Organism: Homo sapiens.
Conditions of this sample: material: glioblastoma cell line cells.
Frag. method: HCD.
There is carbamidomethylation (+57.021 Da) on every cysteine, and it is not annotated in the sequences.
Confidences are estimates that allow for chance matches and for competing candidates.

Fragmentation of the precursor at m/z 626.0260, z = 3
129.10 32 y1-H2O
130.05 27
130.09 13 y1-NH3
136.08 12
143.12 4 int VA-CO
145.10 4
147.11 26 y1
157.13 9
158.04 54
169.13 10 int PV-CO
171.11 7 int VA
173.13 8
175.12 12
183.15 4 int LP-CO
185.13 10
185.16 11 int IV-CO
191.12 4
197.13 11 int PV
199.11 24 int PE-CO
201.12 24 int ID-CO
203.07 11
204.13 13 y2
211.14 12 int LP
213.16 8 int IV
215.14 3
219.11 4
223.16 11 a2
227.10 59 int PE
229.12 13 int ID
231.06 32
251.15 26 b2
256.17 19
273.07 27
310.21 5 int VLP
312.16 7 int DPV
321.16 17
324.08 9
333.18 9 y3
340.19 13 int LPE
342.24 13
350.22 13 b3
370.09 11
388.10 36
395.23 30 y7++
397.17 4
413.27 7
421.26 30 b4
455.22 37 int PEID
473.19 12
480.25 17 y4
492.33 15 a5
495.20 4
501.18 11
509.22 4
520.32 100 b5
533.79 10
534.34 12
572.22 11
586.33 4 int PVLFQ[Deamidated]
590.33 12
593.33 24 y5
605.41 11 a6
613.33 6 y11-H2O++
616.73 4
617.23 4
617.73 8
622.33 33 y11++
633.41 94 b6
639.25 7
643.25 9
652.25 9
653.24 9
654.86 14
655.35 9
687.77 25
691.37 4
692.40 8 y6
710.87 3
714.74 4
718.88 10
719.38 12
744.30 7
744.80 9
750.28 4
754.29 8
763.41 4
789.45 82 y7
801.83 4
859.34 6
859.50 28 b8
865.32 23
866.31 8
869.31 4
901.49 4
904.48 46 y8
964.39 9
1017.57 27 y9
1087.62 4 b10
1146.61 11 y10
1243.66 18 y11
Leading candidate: HIVAVLPEIDPVLFQ[Deamidated]GK 99%
Modified residues: deamidation on Q15
Monoisotopic mass: 1875.0506 Da
Matched intensity: 61%
Cleavages seen: 15 of 16
From protein: N-acetyl-D-glucosamine kinase (NAGK, Q9UJ70)
Position in protein: 245-261
Measured neutral mass: 1875.056 Da
Residues whose order the peaks leave open: H1-I2